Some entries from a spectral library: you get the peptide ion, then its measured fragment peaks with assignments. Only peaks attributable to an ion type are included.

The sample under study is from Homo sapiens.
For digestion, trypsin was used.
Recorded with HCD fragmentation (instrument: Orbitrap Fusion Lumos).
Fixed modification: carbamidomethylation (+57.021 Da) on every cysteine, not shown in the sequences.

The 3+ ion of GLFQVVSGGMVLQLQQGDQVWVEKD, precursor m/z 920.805
262.140|648 y2
276.135|339 int FQ
391.183|514 y3
446.242|308 b4
490.252|722 y4
545.309|391 b5
644.380|576 b6
676.333|999 y5
903.457|267 y7
976.499|293 b10
1075.518|769 y9
1188.659|265 b12
1203.569|369 y10
1204.570|449 y10 isotope
1331.613|261 y11
1444.696|345 y12
1685.847|321 y14
Estimated confidence: secure